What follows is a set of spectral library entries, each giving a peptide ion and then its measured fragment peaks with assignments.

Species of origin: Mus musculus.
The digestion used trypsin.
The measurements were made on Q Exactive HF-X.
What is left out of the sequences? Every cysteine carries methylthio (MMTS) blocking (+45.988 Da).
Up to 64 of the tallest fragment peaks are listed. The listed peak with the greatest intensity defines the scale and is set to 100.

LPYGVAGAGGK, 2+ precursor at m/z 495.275
105.066: 17
105.293: 5
110.072: 8
110.926: 6
112.806: 5
124.067: 6
129.103: 15 y1-H2O
131.119: 5
136.076: 25 Imm-Y
144.884: 6
147.113: 7 y1
152.868: 6
156.077: 22
173.129: 12
183.150: 23 a2
204.135: 9 y2
211.144: 29 b2
213.254: 12
213.266: 12
216.098: 13
221.093: 6 YG internal
233.129: 64 PY-CO internal
261.124: 14 PY internal
261.156: 17 y3
302.182: 10
318.145: 7 PYG internal
332.194: 9 y4
345.147: 6
357.894: 6
389.214: 26 y5
417.215: 10 PYGV internal
429.719: 7
460.253: 37 y6
507.159: 6
559.323: 8 y7
616.343: 100 y8
678.550: 6
779.405: 83 y9
876.453: 11
876.458: 71 y10
Chance of being right: 99%

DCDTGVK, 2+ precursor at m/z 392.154
101.071: 10
114.056: 15
120.081: 11
122.010: 19
129.012: 12
129.066: 7
129.103: 63 y1-H2O
130.087: 42 y1-NH3
144.012: 16
147.113: 73 y1
149.024: 63
153.066: 7
158.068: 7
159.077: 16 TG internal
161.338: 6
167.034: 15
171.022: 31
185.056: 7
186.088: 8
187.072: 7
189.033: 82
189.087: 7 DT-CO internal
204.098: 14
214.083: 8
214.537: 8
217.082: 9 DT internal
219.027: 6
232.094: 10
237.037: 100 a2
240.444: 6
246.182: 19 y2
256.093: 27 DTG-H2O internal
258.145: 8 TGV internal
265.031: 15 b2
274.104: 21 DTG internal
294.183: 9
303.203: 29 y3
345.179: 7
363.994: 6
373.172: 6 DTGV internal
404.251: 64 y4
414.235: 12
438.235: 33
501.267: 10 y5-H2O
519.279: 64 y5
551.320: 20
573.290: 10
622.497: 7
668.276: 17 y6
Chance of being right: 99%

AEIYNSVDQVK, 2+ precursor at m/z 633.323
102.055: 14 Imm-E
105.872: 7
110.935: 7
123.778: 6
130.086: 7 y1-NH3
136.076: 23 Imm-Y
139.031: 6
147.113: 9 y1
155.081: 6
173.092: 53 a2
185.092: 6
201.088: 100 b2
201.124: 7
213.772: 20
215.140: 9
235.108: 9
240.432: 6
246.182: 9 y2
249.160: 13 IY-CO internal
277.156: 8 IY internal
286.176: 10 a3
302.156: 6
314.171: 18 b3
316.811: 6
343.160: 8 VDQ internal
357.214: 10 y3-NH3
374.242: 6 y3
430.830: 7
489.269: 13 y4
605.636: 6
675.366: 23 y6
789.365: 1
789.411: 38 y7
881.965: 6
952.479: 50 y8
1009.890: 7
1066.555: 7
Chance of being right: 99%

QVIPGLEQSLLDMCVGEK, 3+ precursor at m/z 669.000
101.071: 9 a1
102.055: 11 Imm-E
110.931: 5
129.103: 10 y1-H2O
130.087: 6 y1-NH3
147.113: 10 y1
155.082: 6
167.055: 5
198.088: 8
200.140: 8 a2
210.124: 5 b2-H2O
228.135: 21 b2
239.707: 5
240.097: 5
258.109: 5
261.159: 7
262.768: 5
268.165: 11 IPG internal
285.012: 6
323.208: 5 b3-H2O
333.180: 15 y3
341.218: 10 b3
357.068: 8
359.028: 51
369.213: 5
397.208: 21 PGLE internal
432.245: 8 y4
478.266: 6 b5-NH3
495.294: 11 b5
534.809: 9
550.806: 7
581.245: 9 y5
594.288: 8
598.879: 100
600.857: 16
608.379: 6 b6
616.889: 92
618.869: 48
634.900: 92
712.284: 19 y6
743.145: 5
816.988: 5
827.312: 33 y7
940.392: 17 y8
1053.475: 7 y9
1093.532: 5
1108.577: 5
1140.510: 7 y10
2063.938: 5
Chance of being right: 99%